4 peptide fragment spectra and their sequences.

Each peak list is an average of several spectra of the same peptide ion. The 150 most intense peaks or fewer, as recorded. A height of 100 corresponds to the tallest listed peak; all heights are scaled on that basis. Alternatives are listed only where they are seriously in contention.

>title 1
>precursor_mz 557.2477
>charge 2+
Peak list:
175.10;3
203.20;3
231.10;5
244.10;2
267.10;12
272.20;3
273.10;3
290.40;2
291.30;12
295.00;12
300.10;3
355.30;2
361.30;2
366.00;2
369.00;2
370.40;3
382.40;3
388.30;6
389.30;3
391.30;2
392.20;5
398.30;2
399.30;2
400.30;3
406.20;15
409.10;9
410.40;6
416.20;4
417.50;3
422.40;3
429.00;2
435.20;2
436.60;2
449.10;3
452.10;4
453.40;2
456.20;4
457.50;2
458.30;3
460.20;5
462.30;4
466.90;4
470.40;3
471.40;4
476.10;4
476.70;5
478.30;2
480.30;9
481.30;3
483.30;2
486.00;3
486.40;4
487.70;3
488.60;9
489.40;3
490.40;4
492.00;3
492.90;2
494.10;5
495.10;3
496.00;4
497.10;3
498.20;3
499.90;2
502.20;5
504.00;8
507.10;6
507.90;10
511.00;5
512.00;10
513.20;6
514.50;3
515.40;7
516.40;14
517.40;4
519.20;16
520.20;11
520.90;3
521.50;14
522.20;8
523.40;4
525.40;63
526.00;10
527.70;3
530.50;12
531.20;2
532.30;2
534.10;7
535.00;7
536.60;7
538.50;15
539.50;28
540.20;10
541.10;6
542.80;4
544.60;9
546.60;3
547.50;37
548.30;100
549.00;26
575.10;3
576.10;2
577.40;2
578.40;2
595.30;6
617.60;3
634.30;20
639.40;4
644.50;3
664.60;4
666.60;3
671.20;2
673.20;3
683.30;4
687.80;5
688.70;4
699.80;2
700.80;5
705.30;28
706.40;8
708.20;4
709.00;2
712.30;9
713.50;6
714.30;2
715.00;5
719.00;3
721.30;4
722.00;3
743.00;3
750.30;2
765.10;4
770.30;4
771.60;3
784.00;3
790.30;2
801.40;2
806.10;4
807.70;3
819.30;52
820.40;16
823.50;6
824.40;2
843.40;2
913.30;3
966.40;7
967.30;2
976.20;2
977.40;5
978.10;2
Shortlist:
- M[Oxidation]FNADIDGSK (99%)
Molecular formula: C46H72N12O18S
Explained intensity: 30%
Protein: Probable argininosuccinate lyase (argx, P50514)
Organism: Schizosaccharomyces pombe
Ion assignments: 267.10 -> a2, 295.00 -> b2, 406.20 -> y4, 409.10 -> b3, 480.30 -> b4, 481.30 -> b4 M+1, 519.20 -> y5, 548.30 -> prec-H2O++, 634.30 -> y6, 705.30 -> y7, 706.40 -> y7 M+1, 708.20 -> b6, 819.30 -> y8, 820.40 -> y8 M+1, 966.40 -> y9

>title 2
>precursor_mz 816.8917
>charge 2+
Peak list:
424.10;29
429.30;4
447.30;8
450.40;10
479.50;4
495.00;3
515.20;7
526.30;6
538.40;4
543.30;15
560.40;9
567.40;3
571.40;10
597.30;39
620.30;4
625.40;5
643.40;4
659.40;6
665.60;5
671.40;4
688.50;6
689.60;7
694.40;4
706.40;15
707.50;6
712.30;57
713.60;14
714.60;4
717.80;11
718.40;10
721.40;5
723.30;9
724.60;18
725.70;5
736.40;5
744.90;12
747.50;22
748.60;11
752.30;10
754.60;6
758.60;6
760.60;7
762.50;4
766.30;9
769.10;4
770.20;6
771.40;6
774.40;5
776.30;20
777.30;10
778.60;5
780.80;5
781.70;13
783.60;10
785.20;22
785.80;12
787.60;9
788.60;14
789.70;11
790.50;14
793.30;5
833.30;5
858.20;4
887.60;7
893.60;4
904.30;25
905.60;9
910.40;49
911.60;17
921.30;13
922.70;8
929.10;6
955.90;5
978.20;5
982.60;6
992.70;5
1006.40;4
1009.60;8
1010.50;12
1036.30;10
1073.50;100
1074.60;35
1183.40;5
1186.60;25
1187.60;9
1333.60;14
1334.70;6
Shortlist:
- NANM[Oxidation]IYVVDFGM[Oxidation]VK (99%)
Molecular formula: C72H113N17O22S2
Explained intensity: 46%
Protein: Casein kinase I homolog 1 (cki1, P40233)
Organism: Schizosaccharomyces pombe
Ion assignments: 543.30 -> b5-NH3, 597.30 -> y5, 706.40 -> b6-NH3, 707.50 -> b6-NH3 M+1, 712.30 -> y6, 723.30 -> b6, 724.60 -> y12++, 793.30 -> y7-H2O, 904.30 -> b8-NH3, 910.40 -> y8, 911.60 -> y8 M+1, 921.30 -> b8, 1036.30 -> b9, 1073.50 -> y9, 1074.60 -> y9 M+1, 1186.60 -> y10, 1187.60 -> y10 M+1, 1333.60 -> y11, 1334.70 -> y11 M+1

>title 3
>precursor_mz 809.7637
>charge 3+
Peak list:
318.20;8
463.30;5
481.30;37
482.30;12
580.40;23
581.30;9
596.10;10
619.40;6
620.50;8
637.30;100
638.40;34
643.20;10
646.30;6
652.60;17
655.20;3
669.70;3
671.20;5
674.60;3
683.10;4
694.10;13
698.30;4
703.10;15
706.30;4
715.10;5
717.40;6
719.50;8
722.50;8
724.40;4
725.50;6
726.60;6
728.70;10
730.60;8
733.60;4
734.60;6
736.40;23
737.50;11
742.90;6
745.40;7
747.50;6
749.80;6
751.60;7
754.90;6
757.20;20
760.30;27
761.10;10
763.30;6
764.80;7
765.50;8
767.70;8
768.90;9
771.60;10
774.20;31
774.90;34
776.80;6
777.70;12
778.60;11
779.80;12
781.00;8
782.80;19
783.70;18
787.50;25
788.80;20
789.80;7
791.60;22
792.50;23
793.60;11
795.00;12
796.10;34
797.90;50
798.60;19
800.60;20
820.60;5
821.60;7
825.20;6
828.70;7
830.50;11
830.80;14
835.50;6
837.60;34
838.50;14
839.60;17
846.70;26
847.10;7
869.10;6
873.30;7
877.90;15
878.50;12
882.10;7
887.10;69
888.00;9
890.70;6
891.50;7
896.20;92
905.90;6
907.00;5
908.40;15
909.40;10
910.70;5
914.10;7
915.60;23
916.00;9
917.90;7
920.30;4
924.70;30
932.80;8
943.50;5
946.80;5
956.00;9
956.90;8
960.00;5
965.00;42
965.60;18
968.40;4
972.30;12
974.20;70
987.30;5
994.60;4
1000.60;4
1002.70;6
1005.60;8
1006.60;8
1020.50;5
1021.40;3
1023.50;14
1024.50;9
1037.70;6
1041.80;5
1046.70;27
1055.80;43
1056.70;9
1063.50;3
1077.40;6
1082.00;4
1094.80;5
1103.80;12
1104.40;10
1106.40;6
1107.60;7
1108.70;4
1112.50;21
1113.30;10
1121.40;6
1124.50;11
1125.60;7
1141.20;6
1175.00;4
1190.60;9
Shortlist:
- LIHTPSLGELEITDATVGVYNGK (99%)
Molecular formula: C108H175N27O36
Explained intensity: 40%
Protein: Probable guanine deaminase (SPCC1672.03c, O14057)
Organism: Schizosaccharomyces pombe
Ion assignments: 318.20 -> y3, 463.30 -> y4-H2O, 481.30 -> y4, 482.30 -> y4 M+1, 580.40 -> y5, 581.30 -> y5 M+1, 596.10 -> b11++, 637.30 -> y6, 638.40 -> y6 M+1, 652.60 -> b12++, 694.10 -> b13-H2O++, 703.10 -> b13++, 736.40 -> y7, 737.50 -> y7 M+1, 796.10 -> b15++, 837.60 -> y8 or b16-H2O++, 846.70 -> b16++, 887.10 -> b17-H2O++, 896.20 -> b17++, 908.40 -> y9, 909.40 -> y9 M+1, 924.70 -> b18++, 974.20 -> b19++, 1023.50 -> y10, 1024.50 -> y10 M+1, 1055.80 -> b20++, 1103.80 -> b21-H2O++, 1190.60 -> b11

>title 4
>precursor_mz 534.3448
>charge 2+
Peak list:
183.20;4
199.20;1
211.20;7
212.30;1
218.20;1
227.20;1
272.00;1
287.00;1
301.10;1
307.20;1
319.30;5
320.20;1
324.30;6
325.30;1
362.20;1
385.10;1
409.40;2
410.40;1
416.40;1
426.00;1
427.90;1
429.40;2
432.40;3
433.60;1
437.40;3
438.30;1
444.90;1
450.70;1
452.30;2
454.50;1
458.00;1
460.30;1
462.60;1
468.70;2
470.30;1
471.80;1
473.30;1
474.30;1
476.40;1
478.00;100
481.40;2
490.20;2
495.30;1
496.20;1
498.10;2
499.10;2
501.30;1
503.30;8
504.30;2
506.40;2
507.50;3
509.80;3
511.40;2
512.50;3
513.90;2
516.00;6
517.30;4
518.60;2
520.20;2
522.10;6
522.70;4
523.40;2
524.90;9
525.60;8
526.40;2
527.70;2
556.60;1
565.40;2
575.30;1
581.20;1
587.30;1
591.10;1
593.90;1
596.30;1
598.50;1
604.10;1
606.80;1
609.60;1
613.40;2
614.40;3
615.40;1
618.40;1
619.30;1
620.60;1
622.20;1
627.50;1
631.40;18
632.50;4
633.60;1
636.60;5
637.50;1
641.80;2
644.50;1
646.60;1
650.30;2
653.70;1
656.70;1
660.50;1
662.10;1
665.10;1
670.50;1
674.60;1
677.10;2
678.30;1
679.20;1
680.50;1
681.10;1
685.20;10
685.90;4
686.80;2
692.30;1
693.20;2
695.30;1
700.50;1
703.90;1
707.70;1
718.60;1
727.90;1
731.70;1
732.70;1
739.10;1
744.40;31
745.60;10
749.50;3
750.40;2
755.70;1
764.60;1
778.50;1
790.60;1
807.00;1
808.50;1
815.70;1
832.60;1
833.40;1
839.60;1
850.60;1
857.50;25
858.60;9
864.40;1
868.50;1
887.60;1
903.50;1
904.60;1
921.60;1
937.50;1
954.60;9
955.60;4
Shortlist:
- IPILQAITAK (99%)
Molecular formula: C50H90N12O13
Explained intensity: 59%
Protein: Small ribosomal subunit protein L51-b (mug178, O43006)
Organism: Schizosaccharomyces pombe
Ion assignments: 183.20 -> a2, 211.20 -> b2, 319.30 -> y3, 324.30 -> b3, 409.40 -> a4, 432.40 -> y4, 437.40 -> b4, 438.30 -> b4 M+1, 478.00 -> y9++, 503.30 -> y5, 504.30 -> y5 M+1, 614.40 -> y6-NH3, 615.40 -> y6-NH3 M+1, 631.40 -> y6, 632.50 -> y6 M+1, 636.60 -> b6, 637.50 -> b6 M+1, 744.40 -> y7, 745.60 -> y7 M+1, 749.50 -> b7, 857.50 -> y8, 858.60 -> y8 M+1, 954.60 -> y9, 955.60 -> y9 M+1

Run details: Sample origin: Schizosaccharomyces pombe. Fragmentation = CID. Expect fragment mass errors of up to 0.5 m/z.